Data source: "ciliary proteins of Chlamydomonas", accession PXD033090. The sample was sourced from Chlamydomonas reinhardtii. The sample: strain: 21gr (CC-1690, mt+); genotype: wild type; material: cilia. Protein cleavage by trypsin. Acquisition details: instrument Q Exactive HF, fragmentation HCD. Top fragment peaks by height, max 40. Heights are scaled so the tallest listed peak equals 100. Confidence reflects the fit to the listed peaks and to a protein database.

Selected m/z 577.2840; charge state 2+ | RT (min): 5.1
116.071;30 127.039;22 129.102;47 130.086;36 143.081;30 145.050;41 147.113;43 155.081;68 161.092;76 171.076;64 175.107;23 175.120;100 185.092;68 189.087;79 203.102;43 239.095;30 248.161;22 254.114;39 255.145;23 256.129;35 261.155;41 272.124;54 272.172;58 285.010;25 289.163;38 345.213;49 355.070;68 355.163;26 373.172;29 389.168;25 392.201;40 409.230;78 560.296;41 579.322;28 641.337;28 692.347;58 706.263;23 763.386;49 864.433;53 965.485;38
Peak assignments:
  175.120 y1 +R
  409.230 y3 +PH
  289.163 y5++ +PA
  692.347 y6 +D
  763.386 y7 +A
  864.433 y8 +T
  965.485 y9 +T
  189.087 b2 +TS
  392.201 y3-NH3
  560.296 y5-NH3
  171.076 b2-H2O
  272.124 b3-H2O
  373.172 b4-H2O
  161.092 a2
  175.107 int(TT-CO)
  185.092 int(TT-H2O)
  203.102 int(TT)
  355.163 int(ADPA)
  389.168 int(TTAD)
Suggested sequence: TSTTADPAPHR
Conf.: almost certain, 98%
Could also be: -
Modifications: none; Formula: C47H76N16O18; Calculated mass: 1152.5523 Da; Cleavages seen: 7 of 10; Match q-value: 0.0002; Species: Chlamydomonas reinhardtii; Neutral mass: 1152.553 Da; Order not shown by the fragments: T1-S2, P7-A8, P9-H10